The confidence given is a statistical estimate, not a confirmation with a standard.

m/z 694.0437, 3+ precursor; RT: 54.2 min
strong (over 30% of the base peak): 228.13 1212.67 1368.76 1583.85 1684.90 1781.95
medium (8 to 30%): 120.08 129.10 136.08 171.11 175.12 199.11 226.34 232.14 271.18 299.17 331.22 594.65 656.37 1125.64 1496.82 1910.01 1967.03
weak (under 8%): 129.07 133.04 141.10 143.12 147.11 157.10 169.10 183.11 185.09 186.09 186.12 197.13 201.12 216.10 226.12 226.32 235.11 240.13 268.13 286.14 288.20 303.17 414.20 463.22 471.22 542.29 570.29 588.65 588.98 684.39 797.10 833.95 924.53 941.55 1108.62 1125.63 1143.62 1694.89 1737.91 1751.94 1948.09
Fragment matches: y1 +R at 175.12 | y2 +R at 331.22 | y8 at 941.55 | y10 +PS at 1125.64 | y11 +S at 1212.67 | y12(2+) +V at 656.37 | y13 +G at 1368.76 | y14 +Q at 1496.82 | y15 +S at 1583.85 | y16 +T at 1684.90 | y17 +P at 1781.95 | y19 +GA at 1910.01 | y20 +G at 1967.03 | b2 +LG at 171.11 | b3 +G at 228.13 | b4 +A at 299.17 | y8-NH3 at 924.53 | y16-H2O(2+) at 833.95 | a2 at 143.12 | a4 at 271.18 | internal GA at 129.07 | internal GV-CO at 129.10 | internal AP-CO at 141.10 | internal GV at 157.10 | internal AP at 169.10 | internal SP at 185.09 | internal QG at 186.09 | internal PT at 199.11 | internal SQ at 216.10 | internal GAP at 226.12 | internal PTS-H2O at 268.13 | internal PTS at 286.14 | internal PTSQ at 414.20 | internal PTSQG at 471.22 | internal PTSQGV at 570.29
Candidate sequences:
1. LGGAPTSQGVSPSPSAILERR, 99%
Modifications: none; Formula: C88H150N28O30; Calculated mass: 2079.1073 Da; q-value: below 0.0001; Measured neutral mass: 2079.109 Da

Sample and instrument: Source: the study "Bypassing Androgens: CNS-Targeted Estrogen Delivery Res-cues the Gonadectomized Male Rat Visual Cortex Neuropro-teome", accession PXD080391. The specimen is from Rattus norvegicus. The study asks how androgen deprivation by orchiectomy changes the visual cortex proteome of male Brown Norway rats. It also tests whether brain-targeted estradiol delivery from DHED prodrug eye drops reverses these changes. The discovery comparison is intact (naive) versus orchiectomized rats, n=5 each; a second set compares orchiectomized rats given DHED or vehicle eye drops for 21 days. The sample: strain: Brown Norway; material: visual cortex; treatment: orchiectomy. Cleaved with trypsin. Recorded on Orbitrap Exploris 480.